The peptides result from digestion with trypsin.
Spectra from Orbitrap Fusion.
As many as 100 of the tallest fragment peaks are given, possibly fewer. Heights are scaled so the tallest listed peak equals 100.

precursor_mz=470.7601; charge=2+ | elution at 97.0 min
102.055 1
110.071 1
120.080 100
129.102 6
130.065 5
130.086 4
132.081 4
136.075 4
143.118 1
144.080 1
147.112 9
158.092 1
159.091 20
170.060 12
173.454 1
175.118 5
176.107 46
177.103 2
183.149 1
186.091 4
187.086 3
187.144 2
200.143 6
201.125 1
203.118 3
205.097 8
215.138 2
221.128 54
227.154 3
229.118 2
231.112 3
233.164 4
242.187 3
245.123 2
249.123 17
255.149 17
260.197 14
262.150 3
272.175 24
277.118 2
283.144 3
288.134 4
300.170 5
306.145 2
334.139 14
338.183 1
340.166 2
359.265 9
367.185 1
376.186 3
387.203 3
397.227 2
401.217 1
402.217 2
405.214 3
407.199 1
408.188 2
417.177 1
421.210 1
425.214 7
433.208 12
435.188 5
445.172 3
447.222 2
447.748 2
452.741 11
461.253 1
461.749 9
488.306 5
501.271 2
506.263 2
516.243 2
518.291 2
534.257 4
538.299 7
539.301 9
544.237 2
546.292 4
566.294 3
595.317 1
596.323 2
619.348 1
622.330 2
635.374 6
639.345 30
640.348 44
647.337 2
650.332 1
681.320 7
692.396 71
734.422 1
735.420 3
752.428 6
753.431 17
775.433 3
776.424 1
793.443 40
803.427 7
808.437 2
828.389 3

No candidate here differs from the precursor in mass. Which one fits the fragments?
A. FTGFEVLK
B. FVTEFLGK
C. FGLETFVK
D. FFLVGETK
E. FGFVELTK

A - FTGFEVLK.

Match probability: 99%
Ion assignments:
  102.055 Imm-E
  120.080 Imm-F
  129.102 y1-18
  130.086 y1-17
  147.112 y1
  177.103 int. GF-28
  201.125 int. EV-28
  205.097 int. GF
  221.128 a2
  229.118 int. EV
  231.112 b2-18
  242.187 y2-18
  249.123 b2
  260.197 y2
  277.118 int. FE
  288.134 b3-18
  306.145 b3
  334.139 int. GFE
  359.265 y3
  376.186 int. FEV
  397.227 y7^2
  433.208 int. GFEV
  435.188 int. TGFE
  488.306 y4
  635.374 y5
  681.320 b6
  692.396 y6
  775.433 y7-18
  776.424 y7-17
  793.443 y7
Further peaks fit a co-eluting peptide: WITLYSR (2+, m/z 469.76): y1 175.118, y2 262.150, b2 300.170, b3 401.217, y3 425.214, y4 538.299, y5 639.345, y6 752.428